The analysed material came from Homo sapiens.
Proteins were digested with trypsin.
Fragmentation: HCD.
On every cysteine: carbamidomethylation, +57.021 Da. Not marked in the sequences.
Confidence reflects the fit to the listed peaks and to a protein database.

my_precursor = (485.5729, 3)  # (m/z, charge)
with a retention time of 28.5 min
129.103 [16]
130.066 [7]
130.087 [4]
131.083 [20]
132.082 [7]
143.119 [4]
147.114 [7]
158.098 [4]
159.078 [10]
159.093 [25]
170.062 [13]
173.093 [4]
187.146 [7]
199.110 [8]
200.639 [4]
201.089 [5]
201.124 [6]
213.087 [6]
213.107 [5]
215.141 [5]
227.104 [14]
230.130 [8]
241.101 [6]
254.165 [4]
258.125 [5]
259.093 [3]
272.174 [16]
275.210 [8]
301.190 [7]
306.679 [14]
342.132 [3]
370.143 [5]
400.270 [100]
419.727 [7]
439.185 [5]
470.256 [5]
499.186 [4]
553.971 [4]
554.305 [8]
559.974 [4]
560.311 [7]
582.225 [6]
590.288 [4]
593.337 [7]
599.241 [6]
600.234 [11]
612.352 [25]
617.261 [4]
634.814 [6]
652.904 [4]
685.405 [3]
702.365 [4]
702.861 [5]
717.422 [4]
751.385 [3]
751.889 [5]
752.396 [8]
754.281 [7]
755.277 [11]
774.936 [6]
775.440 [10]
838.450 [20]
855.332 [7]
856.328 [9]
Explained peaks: 129.103 -> y1-H2O | 130.087 -> y1-NH3 | 147.114 -> y1 | 159.093 -> imm W | 173.093 -> int AE-CO | 199.110 -> int TP | 200.639 -> y3^2 | 201.089 -> int AE | 213.087 -> int PD | 227.104 -> int PE | 230.130 -> a2 | 254.165 -> int PR | 258.125 -> b2 | 259.093 -> int EE | 306.679 -> y5^2 | 342.132 -> int EPD | 400.270 -> y3 | 419.727 -> y7^2 | 439.185 -> int PEPD | 470.256 -> y8^2 | 590.288 -> y10-H2O^2 | 612.352 -> y5 | 617.261 -> b5 | 634.814 -> y11^2 | 838.450 -> y7
What it could be: {"WAEETPEPDPRK": "99%"}
PTMs: none
Chemical formula: C64H95N17O22
Monoisotopic mass: 1453.6838 Da
Error: +9.0 ppm
Protein: Leucine-rich repeat-containing protein 10 (LRRC10, Q5BKY1)
Taxon: Homo sapiens
Residues the ladder does not order: P6-E7, P8-D9, P10-R11